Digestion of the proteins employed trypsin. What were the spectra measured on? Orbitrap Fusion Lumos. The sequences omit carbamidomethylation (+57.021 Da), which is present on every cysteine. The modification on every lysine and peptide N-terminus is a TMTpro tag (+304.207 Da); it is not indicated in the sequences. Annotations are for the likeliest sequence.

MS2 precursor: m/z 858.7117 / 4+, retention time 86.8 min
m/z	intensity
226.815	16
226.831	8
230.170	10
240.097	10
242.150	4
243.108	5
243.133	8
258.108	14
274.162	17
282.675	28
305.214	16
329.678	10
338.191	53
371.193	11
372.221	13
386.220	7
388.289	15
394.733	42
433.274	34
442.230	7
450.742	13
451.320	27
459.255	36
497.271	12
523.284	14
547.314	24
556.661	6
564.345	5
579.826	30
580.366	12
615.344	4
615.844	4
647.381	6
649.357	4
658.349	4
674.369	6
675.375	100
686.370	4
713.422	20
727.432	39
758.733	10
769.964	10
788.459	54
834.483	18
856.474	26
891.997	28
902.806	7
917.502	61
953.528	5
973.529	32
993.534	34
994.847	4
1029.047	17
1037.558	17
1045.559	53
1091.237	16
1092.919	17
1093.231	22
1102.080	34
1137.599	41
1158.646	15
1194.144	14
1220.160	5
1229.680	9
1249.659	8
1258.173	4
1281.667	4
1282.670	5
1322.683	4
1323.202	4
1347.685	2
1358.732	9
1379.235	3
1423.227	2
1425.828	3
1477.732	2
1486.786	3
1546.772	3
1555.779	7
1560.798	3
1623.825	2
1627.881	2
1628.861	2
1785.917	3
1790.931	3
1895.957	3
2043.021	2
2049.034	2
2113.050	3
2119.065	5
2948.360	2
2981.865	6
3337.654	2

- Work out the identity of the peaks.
  - 675.375: b3
- 917.502: b5
- 788.459: b4
- 1045.559: b6
- 1137.599: y13++
- 727.432: y3
- 993.534: y5
- 433.274: b1
- 1102.080: y12++
- 973.529: y10++
- 891.997: y9++
- 451.320: y1
- 856.474: y4
- 547.314: b2
- 713.422: y6++
- 834.483: y8++
- 1029.047: y11-NH3++
- 1037.558: y11++
- 305.214: cleaved tag
- 1158.646: b7
- 1194.144: y14++
- 258.108: int(EQ)
- 497.271: y5++
- 580.366: y2
- 371.193: int(QLE)
- 769.964: y7++
- 240.097: int(EQ-H2O)
- 758.733: y13+++
- 1229.680: b8
- 1358.732: b9
- 1249.659: y15-NH3++
- 243.133: int(LE)
- 442.230: int(EQLA)
- 647.381: a3
- 556.661: y8+++
- 1220.160: b15++
- 243.108: int(NQ)
- 649.357: y10+++
- 1322.683: y16++
- 242.150: int(QL)
- 1258.173: y15++
- 658.349: b3-NH3
- 1486.786: b10
- 1425.828: y6
- 1379.235: y17++

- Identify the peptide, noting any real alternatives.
  QNQLEQLAEQYDELKHEFEK (0.99)

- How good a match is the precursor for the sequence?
  Since the calculated m/z is 858.7120, the error works out to -0.4 ppm.

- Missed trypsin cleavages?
  1, after K15.

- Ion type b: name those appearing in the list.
  b1, b2, b3, b4, b5, b6, b7, b8, b9, b10 and b15.

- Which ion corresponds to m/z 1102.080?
  m/z 1102.080 = y12++; the last 12 residues (EQYDELKHEFEK), charge 2+.